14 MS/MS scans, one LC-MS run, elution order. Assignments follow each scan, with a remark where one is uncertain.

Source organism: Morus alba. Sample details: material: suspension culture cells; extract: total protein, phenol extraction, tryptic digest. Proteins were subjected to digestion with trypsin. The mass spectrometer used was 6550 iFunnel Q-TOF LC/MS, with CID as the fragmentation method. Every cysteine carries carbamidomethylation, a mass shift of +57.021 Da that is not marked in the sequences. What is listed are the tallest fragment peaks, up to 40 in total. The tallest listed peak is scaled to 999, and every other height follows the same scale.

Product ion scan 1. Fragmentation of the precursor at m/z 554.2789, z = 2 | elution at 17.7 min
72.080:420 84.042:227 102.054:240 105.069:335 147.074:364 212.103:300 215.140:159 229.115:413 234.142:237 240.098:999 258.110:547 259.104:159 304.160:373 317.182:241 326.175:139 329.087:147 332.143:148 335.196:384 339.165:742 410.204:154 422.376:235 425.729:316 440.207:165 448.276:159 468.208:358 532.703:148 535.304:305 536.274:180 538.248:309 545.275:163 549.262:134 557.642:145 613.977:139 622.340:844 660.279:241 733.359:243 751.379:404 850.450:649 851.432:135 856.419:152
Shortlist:
1) EQVESSLTSK, 0.99
Precursor error: -2.1 ppm
Backbone bonds with an ion: 7 of 9
Peaks accounted for:
72.080 420 immonium V
84.042 227 unknown
102.054 240 a1
105.069 335 unknown
147.074 364 unknown
212.103 300 unknown
215.140 159 int LT
229.115 413 unknown
234.142 237 y2
240.098 999 b2-H2O
258.110 547 b2
259.104 159 unknown
304.160 373 unknown
317.182 241 y3-H2O
326.175 139 unknown
329.087 147 unknown
332.143 148 unknown
335.196 384 y3
339.165 742 b3-H2O
410.204 154 unknown
422.376 235 unknown
425.729 316 y8++
440.207 165 unknown
448.276 159 y4
468.208 358 b4-H2O
532.703 148 unknown
535.304 305 y5
536.274 180 unknown
538.248 309 unknown
545.275 163 p-H2O++
549.262 134 unknown
557.642 145 unknown
613.977 139 unknown
622.340 844 y6
660.279 241 b6
733.359 243 y7-H2O
751.379 404 y7
850.450 649 y8
851.432 135 unknown
856.419 152 b8-H2O

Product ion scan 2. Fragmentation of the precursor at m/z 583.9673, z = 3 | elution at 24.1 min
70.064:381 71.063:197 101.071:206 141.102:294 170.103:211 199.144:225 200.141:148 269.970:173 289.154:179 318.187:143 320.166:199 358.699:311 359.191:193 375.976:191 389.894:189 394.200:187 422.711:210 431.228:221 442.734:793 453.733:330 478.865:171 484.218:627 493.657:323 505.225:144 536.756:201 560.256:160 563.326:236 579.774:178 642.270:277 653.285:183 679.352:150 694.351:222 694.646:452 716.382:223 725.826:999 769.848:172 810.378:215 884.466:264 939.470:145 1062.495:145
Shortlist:
1) RPNPNQHNIFTAQGR, 0.60
Peaks accounted for:
70.064 381 immonium P
71.063 197 unknown
101.071 206 immonium Q
141.102 294 unknown
170.103 211 unknown
199.144 225 unknown
200.141 148 unknown
269.970 173 unknown
289.154 179 unknown
318.187 143 unknown
320.166 199 unknown
358.699 311 unknown
359.191 193 unknown
375.976 191 unknown
389.894 189 unknown
394.200 187 unknown
422.711 210 b7++
431.228 221 y4
442.734 793 unknown
453.733 330 unknown
478.865 171 unknown
484.218 627 unknown
493.657 323 unknown
505.225 144 unknown
536.756 201 unknown
560.256 160 unknown
563.326 236 unknown
579.774 178 unknown
642.270 277 unknown
653.285 183 unknown
679.352 150 y6
694.351 222 unknown
694.646 452 unknown
716.382 223 unknown
725.826 999 unknown
769.848 172 unknown
810.378 215 unknown
884.466 264 unknown
939.470 145 unknown
1062.495 145 unknown

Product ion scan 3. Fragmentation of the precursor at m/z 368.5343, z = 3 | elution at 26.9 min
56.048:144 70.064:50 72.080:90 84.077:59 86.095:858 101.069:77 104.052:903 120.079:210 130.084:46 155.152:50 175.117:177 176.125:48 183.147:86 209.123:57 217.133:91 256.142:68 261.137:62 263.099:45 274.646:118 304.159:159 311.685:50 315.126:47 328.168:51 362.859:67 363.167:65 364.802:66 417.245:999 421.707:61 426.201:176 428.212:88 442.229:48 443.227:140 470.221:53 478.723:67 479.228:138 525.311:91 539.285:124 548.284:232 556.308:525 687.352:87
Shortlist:
1) KAENLMLER, 0.99
Precursor error: +0.5 ppm
Backbone bonds with an ion: 5 of 8
Peaks accounted for:
56.048 144 unknown
70.064 50 unknown
72.080 90 unknown
84.077 59 unknown
86.095 858 immonium L/I
101.069 77 unknown
104.052 903 immonium M
120.079 210 unknown
130.084 46 unknown
155.152 50 unknown
175.117 177 y1
176.125 48 unknown
183.147 86 unknown
209.123 57 y3++
217.133 91 unknown
256.142 68 unknown
261.137 62 unknown
263.099 45 unknown
274.646 118 y4++
304.159 159 y2
311.685 50 unknown
315.126 47 int AEN
328.168 51 unknown
362.859 67 p-NH3+++
363.167 65 unknown
364.802 66 unknown
417.245 999 y3
421.707 61 unknown
426.201 176 b4-NH3
428.212 88 int AENL
442.229 48 unknown
443.227 140 b4
470.221 53 unknown
478.723 67 unknown
479.228 138 unknown
525.311 91 unknown
539.285 124 b5-NH3
548.284 232 y4
556.308 525 b5
687.352 87 b6

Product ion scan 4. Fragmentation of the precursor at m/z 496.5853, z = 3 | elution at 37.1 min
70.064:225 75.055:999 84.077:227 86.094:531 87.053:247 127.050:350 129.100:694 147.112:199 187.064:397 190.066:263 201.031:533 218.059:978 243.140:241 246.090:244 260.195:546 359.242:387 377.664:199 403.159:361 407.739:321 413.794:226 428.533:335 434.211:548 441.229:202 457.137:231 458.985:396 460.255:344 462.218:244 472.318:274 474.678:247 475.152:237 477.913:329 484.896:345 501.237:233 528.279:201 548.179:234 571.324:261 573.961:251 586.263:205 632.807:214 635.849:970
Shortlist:
1) GCEEAKPVIEDLK, 0.90
Precursor error: +0.2 ppm
Backbone bonds with an ion: 4 of 12
Peaks accounted for:
70.064 225 immonium P
75.055 999 unknown
84.077 227 unknown
86.094 531 immonium L/I
87.053 247 unknown
127.050 350 unknown
129.100 694 y1-H2O
147.112 199 y1
187.064 397 unknown
190.066 263 a2
201.031 533 unknown
218.059 978 b2
243.140 241 unknown
246.090 244 unknown
260.195 546 y2
359.242 387 unknown
377.664 199 b7-H2O++
403.159 361 unknown
407.739 321 unknown
413.794 226 unknown
428.533 335 unknown
434.211 548 unknown
441.229 202 unknown
457.137 231 unknown
458.985 396 unknown
460.255 344 unknown
462.218 244 unknown
472.318 274 unknown
474.678 247 unknown
475.152 237 unknown
477.913 329 unknown
484.896 345 unknown
501.237 233 unknown
528.279 201 unknown
548.179 234 unknown
571.324 261 y10++
573.961 251 unknown
586.263 205 unknown
632.807 214 unknown
635.849 970 y11++

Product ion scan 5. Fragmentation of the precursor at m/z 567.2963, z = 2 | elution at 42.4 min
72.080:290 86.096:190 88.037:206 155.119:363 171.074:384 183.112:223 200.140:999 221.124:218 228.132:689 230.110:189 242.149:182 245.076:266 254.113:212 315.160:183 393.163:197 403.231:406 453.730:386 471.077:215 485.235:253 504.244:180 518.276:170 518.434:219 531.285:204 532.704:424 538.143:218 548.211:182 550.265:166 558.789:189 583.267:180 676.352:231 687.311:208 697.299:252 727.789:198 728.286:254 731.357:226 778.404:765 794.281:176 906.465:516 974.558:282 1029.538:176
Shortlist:
1) NLQEFVANAK, 0.85
Precursor error: -8.5 ppm
Backbone bonds with an ion: 4 of 9
Peaks accounted for:
72.080 290 immonium V
86.096 190 immonium L/I
88.037 206 unknown
155.119 363 unknown
171.074 384 unknown
183.112 223 unknown
200.140 999 a2
221.124 218 unknown
228.132 689 b2
230.110 189 unknown
242.149 182 int LQ
245.076 266 unknown
254.113 212 unknown
315.160 183 y3-NH3
393.163 197 unknown
403.231 406 y4
453.730 386 y8++
471.077 215 unknown
485.235 253 b4
504.244 180 int QEFV
518.276 170 unknown
518.434 219 unknown
531.285 204 unknown
532.704 424 unknown
538.143 218 unknown
548.211 182 unknown
550.265 166 unknown
558.789 189 p-NH3++
583.267 180 unknown
676.352 231 unknown
687.311 208 unknown
697.299 252 unknown
727.789 198 unknown
728.286 254 unknown
731.357 226 b6
778.404 765 y7
794.281 176 unknown
906.465 516 y8
974.558 282 unknown
1029.538 176 unknown

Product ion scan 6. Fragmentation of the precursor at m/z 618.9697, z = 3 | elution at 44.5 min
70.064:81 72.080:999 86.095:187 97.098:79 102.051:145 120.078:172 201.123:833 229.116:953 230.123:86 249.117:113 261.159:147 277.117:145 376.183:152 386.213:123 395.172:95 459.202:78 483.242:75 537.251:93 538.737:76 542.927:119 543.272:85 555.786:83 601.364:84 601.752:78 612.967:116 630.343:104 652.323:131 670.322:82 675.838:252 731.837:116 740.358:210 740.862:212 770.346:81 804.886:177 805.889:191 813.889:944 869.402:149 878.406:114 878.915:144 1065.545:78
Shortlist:
1) VEFEGNGGHAGAVLMPNR, 0.90
Precursor error: +1.6 ppm
Backbone bonds with an ion: 7 of 17
Peaks accounted for:
70.064 81 immonium P
72.080 999 immonium V
86.095 187 immonium L/I
97.098 79 unknown
102.051 145 unknown
120.078 172 immonium F
201.123 833 a2
229.116 953 b2
230.123 86 unknown
249.117 113 unknown
261.159 147 unknown
277.117 145 int EF
376.183 152 b3
386.213 123 y3
395.172 95 unknown
459.202 78 unknown
483.242 75 unknown
537.251 93 unknown
538.737 76 unknown
542.927 119 y16+++
543.272 85 unknown
555.786 83 unknown
601.364 84 unknown
601.752 78 unknown
612.967 116 p-H2O+++
630.343 104 y5
652.323 131 unknown
670.322 82 unknown
675.838 252 y14++
731.837 116 y15-NH3++
740.358 210 y15++
740.862 212 y15++ iso1
770.346 81 unknown
804.886 177 y16-H2O++
805.889 191 unknown
813.889 944 y16++
869.402 149 y17-H2O++
878.406 114 y17++
878.915 144 y17++ iso1
1065.545 78 y10

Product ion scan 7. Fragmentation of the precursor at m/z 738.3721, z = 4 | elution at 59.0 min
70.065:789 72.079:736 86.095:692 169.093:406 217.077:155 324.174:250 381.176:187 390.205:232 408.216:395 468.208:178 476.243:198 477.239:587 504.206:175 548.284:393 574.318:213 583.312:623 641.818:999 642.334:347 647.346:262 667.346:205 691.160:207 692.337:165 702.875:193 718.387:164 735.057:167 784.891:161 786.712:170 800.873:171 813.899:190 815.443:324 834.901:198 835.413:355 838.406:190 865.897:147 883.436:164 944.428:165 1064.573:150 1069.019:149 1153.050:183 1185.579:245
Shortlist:
1) KPHTSTADLLTWSETPPADSPAVASGASR, 0.90
Precursor error: +4.2 ppm
Backbone bonds with an ion: 13 of 28
Peaks accounted for:
70.065 789 immonium P
72.079 736 immonium V
86.095 692 immonium L/I
169.093 406 unknown
217.077 155 unknown
324.174 250 y7++
381.176 187 int PPAD
390.205 232 y4
408.216 395 y9++
468.208 178 int PPADS
476.243 198 b9++
477.239 587 y5
504.206 175 int TWSE
548.284 393 y6
574.318 213 b11-H2O++
583.312 623 b11++
641.818 999 y14++
642.334 347 unknown
647.346 262 y7
667.346 205 b12-H2O++
691.160 207 unknown
692.337 165 y15++
702.875 193 unknown
718.387 164 y8
735.057 167 unknown
784.891 161 unknown
786.712 170 unknown
800.873 171 unknown
813.899 190 unknown
815.443 324 y9
834.901 198 b15++
835.413 355 unknown
838.406 190 b8
865.897 147 unknown
883.436 164 b16++
944.428 165 unknown
1064.573 150 b10
1069.019 149 unknown
1153.050 183 unknown
1185.579 245 y13

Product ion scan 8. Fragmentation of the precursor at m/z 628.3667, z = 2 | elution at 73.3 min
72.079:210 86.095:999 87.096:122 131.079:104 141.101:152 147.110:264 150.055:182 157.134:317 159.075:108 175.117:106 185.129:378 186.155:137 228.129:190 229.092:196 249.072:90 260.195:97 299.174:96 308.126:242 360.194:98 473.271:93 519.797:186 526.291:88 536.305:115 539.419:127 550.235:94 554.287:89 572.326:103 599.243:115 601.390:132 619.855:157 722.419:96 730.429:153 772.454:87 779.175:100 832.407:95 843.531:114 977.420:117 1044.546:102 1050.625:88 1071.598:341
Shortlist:
1) LANNLEDLILK, 0.99
Precursor error: +0.4 ppm
Backbone bonds with an ion: 6 of 10
Peaks accounted for:
72.079 210 unknown
86.095 999 immonium L/I
87.096 122 unknown
131.079 104 unknown
141.101 152 unknown
147.110 264 unknown
150.055 182 unknown
157.134 317 a2
159.075 108 unknown
175.117 106 unknown
185.129 378 b2
186.155 137 unknown
228.129 190 unknown
229.092 196 int NN
249.072 90 unknown
260.195 97 y2
299.174 96 b3
308.126 242 unknown
360.194 98 unknown
473.271 93 unknown
519.797 186 unknown
526.291 88 b5
536.305 115 y9++
539.419 127 unknown
550.235 94 unknown
554.287 89 unknown
572.326 103 unknown
599.243 115 unknown
601.390 132 y5
619.855 157 p-NH3++
722.419 96 unknown
730.429 153 y6
772.454 87 unknown
779.175 100 unknown
832.407 95 unknown
843.531 114 y7
977.420 117 unknown
1044.546 102 unknown
1050.625 88 unknown
1071.598 341 y9

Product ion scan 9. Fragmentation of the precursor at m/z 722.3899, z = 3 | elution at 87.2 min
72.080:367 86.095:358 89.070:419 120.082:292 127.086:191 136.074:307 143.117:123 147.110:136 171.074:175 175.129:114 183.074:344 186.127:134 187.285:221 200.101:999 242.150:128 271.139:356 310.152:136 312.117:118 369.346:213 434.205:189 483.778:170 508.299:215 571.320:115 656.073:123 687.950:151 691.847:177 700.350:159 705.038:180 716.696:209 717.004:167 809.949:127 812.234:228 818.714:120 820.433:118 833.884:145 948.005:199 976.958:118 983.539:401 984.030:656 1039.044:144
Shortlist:
1) AQAYIQLADLDLAEFDIKK, 0.90
Precursor error: +2.9 ppm
Backbone bonds with an ion: 5 of 18
Peaks accounted for:
72.080 367 unknown
86.095 358 immonium L/I
89.070 419 unknown
120.082 292 immonium F
127.086 191 unknown
136.074 307 immonium Y
143.117 123 unknown
147.110 136 y1
171.074 175 unknown
175.129 114 unknown
183.074 344 b2-NH3
186.127 134 unknown
187.285 221 unknown
200.101 999 b2
242.150 128 int IQ
271.139 356 b3
310.152 136 unknown
312.117 118 unknown
369.346 213 unknown
434.205 189 b4
483.778 170 unknown
508.299 215 unknown
571.320 115 unknown
656.073 123 unknown
687.950 151 unknown
691.847 177 unknown
700.350 159 unknown
705.038 180 unknown
716.696 209 unknown
717.004 167 unknown
809.949 127 y14++
812.234 228 unknown
818.714 120 unknown
820.433 118 unknown
833.884 145 unknown
948.005 199 y16++
976.958 118 unknown
983.539 401 y17++
984.030 656 unknown
1039.044 144 y18-NH3++

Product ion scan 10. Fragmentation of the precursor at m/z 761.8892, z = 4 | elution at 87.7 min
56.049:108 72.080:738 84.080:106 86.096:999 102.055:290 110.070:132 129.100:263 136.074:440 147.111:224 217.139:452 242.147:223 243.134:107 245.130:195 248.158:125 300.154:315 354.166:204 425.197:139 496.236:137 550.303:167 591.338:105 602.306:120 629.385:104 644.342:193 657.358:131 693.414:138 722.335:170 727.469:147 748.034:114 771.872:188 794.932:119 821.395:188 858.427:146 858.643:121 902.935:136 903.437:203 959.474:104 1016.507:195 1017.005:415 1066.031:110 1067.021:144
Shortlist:
1) MILDAIEQVGGIYVVTADHGNAEDMVKR, 0.90
Precursor error: +5.6 ppm
Backbone bonds with an ion: 9 of 27
Peaks accounted for:
56.049 108 unknown
72.080 738 immonium V
84.080 106 immonium K-NH3
86.096 999 immonium L/I
102.055 290 immonium E
110.070 132 immonium H
129.100 263 unknown
136.074 440 immonium Y
147.111 224 unknown
217.139 452 a2
242.147 223 unknown
243.134 107 int IE
245.130 195 b2
248.158 125 unknown
300.154 315 int LDA
354.166 204 unknown
425.197 139 unknown
496.236 137 unknown
550.303 167 unknown
591.338 105 unknown
602.306 120 unknown
629.385 104 unknown
644.342 193 unknown
657.358 131 b6
693.414 138 unknown
722.335 170 y13++
727.469 147 unknown
748.034 114 unknown
771.872 188 y14++
794.932 119 unknown
821.395 188 y15++
858.427 146 unknown
858.643 121 unknown
902.935 136 y16++
903.437 203 y16++ iso1
959.474 104 y17++
1016.507 195 y19++
1017.005 415 y19++ iso1
1066.031 110 y20++
1067.021 144 unknown

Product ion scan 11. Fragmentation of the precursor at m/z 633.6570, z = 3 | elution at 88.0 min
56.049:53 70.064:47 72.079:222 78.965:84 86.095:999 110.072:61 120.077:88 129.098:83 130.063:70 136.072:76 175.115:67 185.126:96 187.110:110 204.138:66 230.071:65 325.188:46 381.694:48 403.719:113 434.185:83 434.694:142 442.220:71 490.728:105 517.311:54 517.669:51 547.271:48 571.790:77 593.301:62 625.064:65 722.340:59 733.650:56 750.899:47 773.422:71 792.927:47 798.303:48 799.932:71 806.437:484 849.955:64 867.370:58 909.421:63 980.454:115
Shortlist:
1) LAMQEFM[Oxidation]ILPVGASTFK, 0.55
2) LAM[Oxidation]QEFMILPVGASTFK, 0.30
Peaks accounted for, taking the likeliest candidate:
56.049 53 unknown
70.064 47 immonium P
72.079 222 immonium V
78.965 84 unknown
86.095 999 immonium L/I
110.072 61 unknown
120.077 88 unknown
129.098 83 unknown
130.063 70 unknown
136.072 76 unknown
175.115 67 unknown
185.126 96 b2
187.110 110 unknown
204.138 66 unknown
230.071 65 unknown
325.188 46 int PVGA
381.694 48 unknown
403.719 113 y8++
434.185 83 unknown
434.694 142 unknown
442.220 71 unknown
490.728 105 unknown
517.311 54 unknown
517.669 51 unknown
547.271 48 unknown
571.790 77 unknown
593.301 62 unknown
625.064 65 unknown
722.340 59 unknown
733.650 56 unknown
750.899 47 unknown
773.422 71 unknown
792.927 47 unknown
798.303 48 unknown
799.932 71 unknown
806.437 484 y8
849.955 64 unknown
867.370 58 b7
909.421 63 unknown
980.454 115 b8

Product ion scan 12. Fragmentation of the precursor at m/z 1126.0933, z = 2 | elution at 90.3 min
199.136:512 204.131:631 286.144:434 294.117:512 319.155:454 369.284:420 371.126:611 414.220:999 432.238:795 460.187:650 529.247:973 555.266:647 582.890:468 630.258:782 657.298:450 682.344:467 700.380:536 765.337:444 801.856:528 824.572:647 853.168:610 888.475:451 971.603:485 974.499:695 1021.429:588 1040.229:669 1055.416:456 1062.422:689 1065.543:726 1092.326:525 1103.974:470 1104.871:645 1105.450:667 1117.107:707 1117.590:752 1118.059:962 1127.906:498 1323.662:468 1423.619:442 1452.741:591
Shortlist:
1) ECVALLLEHGAAVTLQNLDGK, 0.90
Precursor error: +1.9 ppm
Backbone bonds with an ion: 8 of 20
Peaks accounted for:
199.136 512 unknown
204.131 631 y2
286.144 434 unknown
294.117 512 unknown
319.155 454 y3
369.284 420 unknown
371.126 611 unknown
414.220 999 unknown
432.238 795 y4
460.187 650 b4
529.247 973 y5-NH3
555.266 647 b5-H2O
582.890 468 unknown
630.258 782 unknown
657.298 450 unknown
682.344 467 b13++
700.380 536 unknown
765.337 444 unknown
801.856 528 unknown
824.572 647 unknown
853.168 610 unknown
888.475 451 y8
971.603 485 unknown
974.499 695 unknown
1021.429 588 unknown
1040.229 669 unknown
1055.416 456 unknown
1062.422 689 unknown
1065.543 726 b9
1092.326 525 unknown
1103.974 470 unknown
1104.871 645 unknown
1105.450 667 unknown
1117.107 707 p-H2O++
1117.590 752 p-NH3++
1118.059 962 unknown
1127.906 498 unknown
1323.662 468 y13
1423.619 442 unknown
1452.741 591 y14

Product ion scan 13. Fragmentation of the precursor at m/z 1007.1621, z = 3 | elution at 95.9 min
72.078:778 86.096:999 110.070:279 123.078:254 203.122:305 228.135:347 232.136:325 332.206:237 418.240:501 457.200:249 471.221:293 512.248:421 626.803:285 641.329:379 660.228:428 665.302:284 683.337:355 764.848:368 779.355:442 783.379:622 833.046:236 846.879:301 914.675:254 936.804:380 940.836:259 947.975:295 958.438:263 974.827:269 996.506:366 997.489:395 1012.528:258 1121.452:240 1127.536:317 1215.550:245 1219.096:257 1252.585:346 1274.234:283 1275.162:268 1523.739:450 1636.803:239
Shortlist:
1) QVDQPGMIGTVGSILGQENVNVSFMSVGR, 0.90
Precursor error: -8.5 ppm
Backbone bonds with an ion: 8 of 28
Peaks accounted for:
72.078 778 immonium V
86.096 999 immonium L/I
110.070 279 unknown
123.078 254 unknown
203.122 305 unknown
228.135 347 b2
232.136 325 y2
332.206 237 unknown
418.240 501 y4
457.200 249 unknown
471.221 293 b4
512.248 421 unknown
626.803 285 unknown
641.329 379 unknown
660.228 428 unknown
665.302 284 unknown
683.337 355 unknown
764.848 368 unknown
779.355 442 unknown
783.379 622 y7
833.046 236 unknown
846.879 301 unknown
914.675 254 unknown
936.804 380 unknown
940.836 259 unknown
947.975 295 unknown
958.438 263 unknown
974.827 269 unknown
996.506 366 y9
997.489 395 unknown
1012.528 258 unknown
1121.452 240 unknown
1127.536 317 unknown
1215.550 245 unknown
1219.096 257 unknown
1252.585 346 b13-H2O
1274.234 283 unknown
1275.162 268 y25++
1523.739 450 y14
1636.803 239 y15

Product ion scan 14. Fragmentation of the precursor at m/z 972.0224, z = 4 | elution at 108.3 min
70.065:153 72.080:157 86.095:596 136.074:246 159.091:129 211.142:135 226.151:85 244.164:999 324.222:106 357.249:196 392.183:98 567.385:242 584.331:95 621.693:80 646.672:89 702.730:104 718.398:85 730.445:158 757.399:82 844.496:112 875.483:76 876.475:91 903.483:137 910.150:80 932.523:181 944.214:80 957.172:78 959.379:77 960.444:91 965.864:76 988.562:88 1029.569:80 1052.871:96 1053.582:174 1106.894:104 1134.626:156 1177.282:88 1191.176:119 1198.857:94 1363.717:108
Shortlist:
1) VPVLVHHDKPLAESQVILEYIDETWENYPILPK, 0.90
Precursor error: +5.3 ppm
Backbone bonds with an ion: 12 of 32
Peaks accounted for:
70.065 153 immonium P
72.080 157 immonium V
86.095 596 immonium L/I
136.074 246 immonium Y
159.091 129 immonium W
211.142 135 int PL
226.151 85 unknown
244.164 999 y2
324.222 106 unknown
357.249 196 y3
392.183 98 int YID
567.385 242 y5
584.331 95 unknown
621.693 80 b17+++
646.672 89 unknown
702.730 104 unknown
718.398 85 b13++
730.445 158 y6
757.399 82 unknown
844.496 112 y7
875.483 76 b16++
876.475 91 unknown
903.483 137 unknown
910.150 80 unknown
932.523 181 unknown
944.214 80 unknown
957.172 78 unknown
959.379 77 unknown
960.444 91 unknown
965.864 76 unknown
988.562 88 b18++
1029.569 80 unknown
1052.871 96 unknown
1053.582 174 unknown
1106.894 104 b28+++
1134.626 156 b20++
1177.282 88 unknown
1191.176 119 b21++
1198.857 94 unknown
1363.717 108 b24++